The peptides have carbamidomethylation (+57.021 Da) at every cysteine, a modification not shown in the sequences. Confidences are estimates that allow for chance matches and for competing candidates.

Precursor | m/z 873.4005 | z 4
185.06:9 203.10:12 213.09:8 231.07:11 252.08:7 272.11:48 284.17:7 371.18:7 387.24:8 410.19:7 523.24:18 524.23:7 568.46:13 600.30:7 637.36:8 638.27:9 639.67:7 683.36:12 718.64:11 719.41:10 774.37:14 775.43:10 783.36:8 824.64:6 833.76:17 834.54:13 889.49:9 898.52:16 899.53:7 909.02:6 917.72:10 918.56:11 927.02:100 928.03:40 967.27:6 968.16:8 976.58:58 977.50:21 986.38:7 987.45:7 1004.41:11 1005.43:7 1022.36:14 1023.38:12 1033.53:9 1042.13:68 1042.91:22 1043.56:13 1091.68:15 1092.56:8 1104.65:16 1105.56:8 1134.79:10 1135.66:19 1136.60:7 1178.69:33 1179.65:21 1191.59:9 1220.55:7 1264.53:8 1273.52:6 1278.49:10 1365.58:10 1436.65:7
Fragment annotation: 185.06 = y1 | 272.11 = y2 | 387.24 = y3 | 523.24 = y4 | 638.27 = y5 | 774.37 = y6 | 889.49 = y7 | 1104.65 = y9 | 1191.59 = y10 | 1278.49 = y11 | 639.67 = y11++ | 1365.58 = y12 | 683.36 = y12++ | 1436.65 = y13 | 783.36 = y14++ | 833.76 = y15++ | 898.52 = y16++ | 927.02 = y17++ | 976.58 = y18++ | 1042.13 = y19++ | 1091.68 = y20++ | 1134.79 = y21++ | 1178.69 = y22++ | 231.07 = b2 | 1022.36 = b10 | 568.46 = b11++ | 213.09 = b2-H2O | 284.17 = b3-H2O | 371.18 = b4-H2O | 600.30 = b6-H2O | 1004.41 = b10-H2O | 203.10 = a2 | 524.23 = y4 iso1 | 1105.56 = y9 iso1
Proposed peptide: ETASQTTSSEISSVMVGETEASSSSQDK(+8.01)DK(+8.01)DSR(+10.01) [99%]
PTMs: a heavy SILAC label on K28, a heavy SILAC label on K30 and a heavy SILAC label on R33
Calculated monoisotopic mass: 3489.5747 Da
Precursor mass error: -0.5 ppm
Source protein: Serine/threonine-protein phosphatase 4 regulatory subunit 2 (PPP4R2, Q9NY27)
Protein positions: 258-290
Taxon: Homo sapiens

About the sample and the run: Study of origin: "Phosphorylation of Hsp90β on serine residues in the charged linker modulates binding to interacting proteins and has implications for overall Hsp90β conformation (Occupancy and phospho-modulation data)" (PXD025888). The sample was obtained from Homo sapiens. Data acquired on Orbitrap Fusion. Low-resolution MS/MS; allow 0.5 m/z on fragment masses.